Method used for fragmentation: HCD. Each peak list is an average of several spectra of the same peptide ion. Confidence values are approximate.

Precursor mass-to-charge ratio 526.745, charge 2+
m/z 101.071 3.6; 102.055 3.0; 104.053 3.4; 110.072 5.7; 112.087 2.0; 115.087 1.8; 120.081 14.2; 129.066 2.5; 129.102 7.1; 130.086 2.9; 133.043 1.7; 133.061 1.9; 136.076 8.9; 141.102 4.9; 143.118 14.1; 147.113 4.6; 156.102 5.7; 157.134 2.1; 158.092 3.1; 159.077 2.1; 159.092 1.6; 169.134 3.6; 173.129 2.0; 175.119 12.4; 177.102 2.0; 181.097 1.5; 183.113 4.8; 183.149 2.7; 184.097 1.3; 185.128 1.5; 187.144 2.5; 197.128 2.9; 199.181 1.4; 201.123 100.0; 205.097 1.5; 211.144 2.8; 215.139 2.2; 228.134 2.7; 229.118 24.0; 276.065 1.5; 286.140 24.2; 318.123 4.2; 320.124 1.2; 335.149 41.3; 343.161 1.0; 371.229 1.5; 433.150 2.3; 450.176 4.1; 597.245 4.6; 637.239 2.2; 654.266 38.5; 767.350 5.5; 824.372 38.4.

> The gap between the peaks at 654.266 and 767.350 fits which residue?
With a residue mass of 113.084, leucine or isoleucine (L/I) matches the gap of 113.084.

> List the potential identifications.
DIGLGFDC[Carbamidomethyl]R
Estimated confidence: 99%

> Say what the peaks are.
imm. R-NH3 (112.087), imm. F (120.081), imm. C(cam) (133.043), y1-NH3+ (158.092), y1+ (175.119), int(GF-CO) (177.102), a2+ (201.123), int(GF) (205.097), int(GLG) (228.134), b2+ (229.118), int(DC[Carbamidomethyl]) (276.065), b3+ (286.140), y2-NH3+ (318.123), int(GFD) (320.124), y2+ (335.149), y3-NH3+ (433.150), y3+ (450.176), y4+ (597.245), y5-NH3+ (637.239), y5+ (654.266), y6+ (767.350), y7+ (824.372)

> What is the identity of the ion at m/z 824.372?
m/z 824.372: y7+, the last 7 residues (GLGFDCR), charge 1+.